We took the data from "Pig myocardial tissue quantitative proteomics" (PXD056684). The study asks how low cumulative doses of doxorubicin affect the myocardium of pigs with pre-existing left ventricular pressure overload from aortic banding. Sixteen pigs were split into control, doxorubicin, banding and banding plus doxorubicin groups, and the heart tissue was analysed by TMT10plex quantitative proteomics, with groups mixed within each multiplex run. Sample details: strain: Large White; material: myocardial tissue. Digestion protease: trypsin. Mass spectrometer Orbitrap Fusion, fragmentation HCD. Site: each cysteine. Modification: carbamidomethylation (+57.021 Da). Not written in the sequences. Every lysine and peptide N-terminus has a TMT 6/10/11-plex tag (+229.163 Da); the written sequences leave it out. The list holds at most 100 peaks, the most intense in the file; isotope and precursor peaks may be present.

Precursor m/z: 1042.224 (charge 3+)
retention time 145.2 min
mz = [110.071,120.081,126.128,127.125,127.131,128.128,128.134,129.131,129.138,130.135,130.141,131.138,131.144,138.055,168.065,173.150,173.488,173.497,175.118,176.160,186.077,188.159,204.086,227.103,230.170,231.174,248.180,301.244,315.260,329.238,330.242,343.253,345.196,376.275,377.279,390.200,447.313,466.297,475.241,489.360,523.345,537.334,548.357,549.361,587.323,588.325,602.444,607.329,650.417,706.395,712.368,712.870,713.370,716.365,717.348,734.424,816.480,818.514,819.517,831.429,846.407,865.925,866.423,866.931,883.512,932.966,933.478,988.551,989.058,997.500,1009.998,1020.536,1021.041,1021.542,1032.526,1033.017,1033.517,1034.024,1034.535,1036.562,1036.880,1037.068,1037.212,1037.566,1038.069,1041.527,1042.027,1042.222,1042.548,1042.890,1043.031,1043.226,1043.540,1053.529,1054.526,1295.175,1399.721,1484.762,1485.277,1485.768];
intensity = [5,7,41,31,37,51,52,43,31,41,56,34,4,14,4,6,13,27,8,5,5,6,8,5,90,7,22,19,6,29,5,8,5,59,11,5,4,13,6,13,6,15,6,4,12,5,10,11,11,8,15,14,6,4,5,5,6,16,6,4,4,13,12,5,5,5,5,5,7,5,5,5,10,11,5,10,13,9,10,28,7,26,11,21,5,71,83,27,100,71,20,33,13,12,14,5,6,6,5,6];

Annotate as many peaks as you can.
376.275 y1 | 489.360 y2 | 602.444 y3 | 818.514 y5 | 1036.562 y16²⁺ | 329.238 b1 | 466.297 b2 | 537.334 b3 | 650.417 b4 | 1053.529 b7 | 712.368 b10²⁺ | 932.966 b14²⁺ | 301.244 a1 | 1042.222 precursor³⁺ | 110.071 immonium H | 230.170 whole tag | 126.128 reporter ion | 127.125 reporter ion | 127.131 reporter ion | 128.128 reporter ion | 128.134 reporter ion | 129.131 reporter ion | 129.138 reporter ion | 130.135 reporter ion | 130.141 reporter ion | 131.138 reporter ion | 131.144 reporter ion | 231.174 whole tag M+1 | 330.242 b1 M+1 | 377.279 y1 M+1 | 712.870 b10²⁺ M+1 | 713.370 b10²⁺ M+2 | 819.517 y5 M+1 | 1037.068 y16²⁺ M+1 | 1037.566 y16²⁺ M+2 | 1038.069 y16²⁺ M+3 | 1054.526 b7 M+1

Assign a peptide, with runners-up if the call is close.
VHAIQCDVRDPNMVQNTVSELIK
Conf.: 99%

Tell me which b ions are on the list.
b1, b2, b3, b4, b7, b10 and b14.

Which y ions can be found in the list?
y1, y2, y3, y5 and y16.

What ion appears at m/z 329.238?
Peak m/z 329.238 -> b1: the first residue (V), charge 1+.

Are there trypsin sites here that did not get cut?
1 missed: after R9.